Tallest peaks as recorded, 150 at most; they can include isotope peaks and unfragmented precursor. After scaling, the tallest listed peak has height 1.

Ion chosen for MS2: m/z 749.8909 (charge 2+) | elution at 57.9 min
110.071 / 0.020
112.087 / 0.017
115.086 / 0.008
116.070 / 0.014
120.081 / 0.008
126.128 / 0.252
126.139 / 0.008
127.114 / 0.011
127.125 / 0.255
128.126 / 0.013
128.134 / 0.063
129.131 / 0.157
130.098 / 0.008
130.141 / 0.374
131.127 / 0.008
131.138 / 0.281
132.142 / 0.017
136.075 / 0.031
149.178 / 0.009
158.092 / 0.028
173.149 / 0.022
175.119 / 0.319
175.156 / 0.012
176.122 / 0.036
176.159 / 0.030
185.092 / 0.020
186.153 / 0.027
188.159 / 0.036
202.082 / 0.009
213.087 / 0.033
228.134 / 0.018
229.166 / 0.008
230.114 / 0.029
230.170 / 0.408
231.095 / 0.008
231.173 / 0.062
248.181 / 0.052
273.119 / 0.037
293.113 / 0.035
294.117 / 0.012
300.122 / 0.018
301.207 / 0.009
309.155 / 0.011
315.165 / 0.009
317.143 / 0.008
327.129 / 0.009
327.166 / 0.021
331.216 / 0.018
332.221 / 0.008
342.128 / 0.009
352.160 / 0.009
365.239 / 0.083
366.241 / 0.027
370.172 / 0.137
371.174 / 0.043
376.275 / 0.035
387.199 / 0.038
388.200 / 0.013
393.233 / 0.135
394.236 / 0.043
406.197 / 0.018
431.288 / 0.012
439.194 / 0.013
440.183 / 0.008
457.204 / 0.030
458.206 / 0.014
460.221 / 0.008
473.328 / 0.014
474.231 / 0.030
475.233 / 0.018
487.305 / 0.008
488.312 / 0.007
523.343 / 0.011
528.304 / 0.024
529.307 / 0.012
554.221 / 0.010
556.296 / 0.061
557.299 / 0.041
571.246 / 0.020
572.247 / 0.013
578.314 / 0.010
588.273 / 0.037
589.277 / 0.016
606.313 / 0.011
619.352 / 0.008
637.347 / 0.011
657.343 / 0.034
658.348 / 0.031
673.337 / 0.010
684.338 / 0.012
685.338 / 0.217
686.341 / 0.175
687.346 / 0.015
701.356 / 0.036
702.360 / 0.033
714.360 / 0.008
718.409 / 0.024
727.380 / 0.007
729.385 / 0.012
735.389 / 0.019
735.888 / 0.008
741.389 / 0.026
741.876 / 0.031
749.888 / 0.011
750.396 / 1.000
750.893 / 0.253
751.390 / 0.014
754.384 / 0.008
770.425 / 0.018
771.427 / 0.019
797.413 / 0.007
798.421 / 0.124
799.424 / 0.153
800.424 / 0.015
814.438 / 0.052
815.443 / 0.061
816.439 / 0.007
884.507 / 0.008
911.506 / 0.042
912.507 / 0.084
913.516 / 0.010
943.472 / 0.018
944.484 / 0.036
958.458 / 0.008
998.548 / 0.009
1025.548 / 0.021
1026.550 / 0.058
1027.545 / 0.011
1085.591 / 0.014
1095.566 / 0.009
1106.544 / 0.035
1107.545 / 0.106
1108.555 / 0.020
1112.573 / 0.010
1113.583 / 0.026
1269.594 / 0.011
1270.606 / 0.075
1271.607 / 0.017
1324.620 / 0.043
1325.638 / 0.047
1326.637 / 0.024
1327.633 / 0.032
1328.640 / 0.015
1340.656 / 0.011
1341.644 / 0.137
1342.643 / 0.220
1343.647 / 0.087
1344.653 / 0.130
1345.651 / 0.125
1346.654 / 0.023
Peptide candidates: {"(tmt)-YYEILNSPDR": "secure"}
Modifications: a TMT 6/10/11-plex tag on the N-terminus
Elemental formula: C65[13C]4H104N15[15N]O21
Explained intensity: 51%
Cleavage: one end was not made by the enzyme
Assigned peaks:
- whole tag, 230.170
- reporter, 130.141
- y1, 175.119
- reporter, 131.138
- reporter, 127.125
- reporter, 126.128
- b3, 685.338
- b3 iso1, 686.341
- reporter, 129.131
- y3-NH3, 370.172
- b1, 393.233
- b4, 798.421
- a1, 365.239
- reporter, 128.134
- whole tag iso1, 231.173
- b2, 556.296
- y7, 814.438
- b1 iso1, 394.236
- y3-NH3 iso1, 371.174
- b5, 911.506
- b2 iso1, 557.299
- y3, 387.199
- y5, 588.273
- y2-NH3, 273.119
- y1 iso1, 176.122
- y6, 701.356
- y9, 1106.544
- a3, 657.343
- y6 iso1, 702.360
- immonium Y, 136.075
- y4, 474.231
- y4-NH3, 457.204
- y1-NH3, 158.092
- a1 iso1, 366.241
- a2, 528.304
- b6, 1025.548
- y5-NH3, 571.246
- y4 iso1, 475.233
- int. YEI, 406.197
- a4, 770.425
- reporter iso1, 132.142
- immonium R-NH3, 112.087
- y5 iso1, 589.277
- b3 iso2, 687.346
- y4-NH3 iso1, 458.206
- reporter, 128.126
- y3 iso1, 388.200
- y5-NH3 iso1, 572.247
- a2 iso1, 529.307
- p++, 749.888
- b7, 1112.573
- int. LNS, 315.165
- y7-NH3, 797.413

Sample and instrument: The study covers Homo sapiens and Mus musculus. Sample conditions: method: TMT isobaric labelling, high pH reversed-phase fractionation, nanoLC-MS/MS DDA; fraction: fraction 11. Protein digestion was performed with trypsin. The experiment used HCD for fragmentation.